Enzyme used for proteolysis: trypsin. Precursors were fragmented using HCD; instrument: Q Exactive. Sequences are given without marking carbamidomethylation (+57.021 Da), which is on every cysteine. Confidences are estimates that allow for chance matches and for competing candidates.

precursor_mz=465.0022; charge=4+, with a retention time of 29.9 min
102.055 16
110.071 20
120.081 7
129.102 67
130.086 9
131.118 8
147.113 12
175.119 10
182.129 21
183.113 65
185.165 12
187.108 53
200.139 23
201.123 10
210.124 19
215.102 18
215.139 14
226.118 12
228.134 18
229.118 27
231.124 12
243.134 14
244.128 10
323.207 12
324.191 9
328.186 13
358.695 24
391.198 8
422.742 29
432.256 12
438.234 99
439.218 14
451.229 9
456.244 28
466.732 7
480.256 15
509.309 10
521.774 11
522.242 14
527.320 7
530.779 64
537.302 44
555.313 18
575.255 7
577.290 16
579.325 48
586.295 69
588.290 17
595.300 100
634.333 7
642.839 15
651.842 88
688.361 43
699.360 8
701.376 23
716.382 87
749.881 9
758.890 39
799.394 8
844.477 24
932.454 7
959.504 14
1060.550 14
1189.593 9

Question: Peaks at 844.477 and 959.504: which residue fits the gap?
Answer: A gap of 115.027 fits aspartate (D), residue mass 115.027.

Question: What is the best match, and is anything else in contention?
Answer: {"QVIDVLETDKHFREK": "very high, 99%"}

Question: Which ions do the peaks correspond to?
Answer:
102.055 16 Imm-E
110.071 20 Imm-H
120.081 7 Imm-F
129.102 67 y1-H2O
130.086 9 y1-NH3
131.118 8 unknown
147.113 12 y1
175.119 10 unknown
182.129 21 unknown
183.113 65 unknown
185.165 12 unknown
187.108 53 int(DV-CO)
200.139 23 a2
201.123 10 int(ID-CO)
210.124 19 b2-H2O
215.102 18 int(DV)
215.139 14 int(LE-CO)
226.118 12 unknown
228.134 18 b2
229.118 27 int(ID)
231.124 12 unknown
243.134 14 int(LE)
244.128 10 int(DK)
323.207 12 b3-H2O
324.191 9 b3-NH3
328.186 13 int(VID)
358.695 24 y5++
391.198 8 unknown
422.742 29 y6++
432.256 12 y3
438.234 99 b4-H2O
439.218 14 b4-NH3
451.229 9 unknown
456.244 28 b4
466.732 7 unknown
480.256 15 y7++
509.309 10 unknown
521.774 11 y8-H2O++
522.242 14 unknown
527.320 7 a5
530.779 64 y8++
537.302 44 b5-H2O
555.313 18 b5
575.255 7 unknown
577.290 16 unknown
579.325 48 y4
586.295 69 y9-H2O++
588.290 17 unknown
595.300 100 y9++
634.333 7 unknown
642.839 15 y10-H2O++
651.842 88 y10++
688.361 43 unknown
699.360 8 y5-NH3
701.376 23 y11++
716.382 87 y5
749.881 9 y12-H2O++
758.890 39 y12++
799.394 8 unknown
844.477 24 y6
932.454 7 unknown
959.504 14 y7
1060.550 14 y8
1189.593 9 y9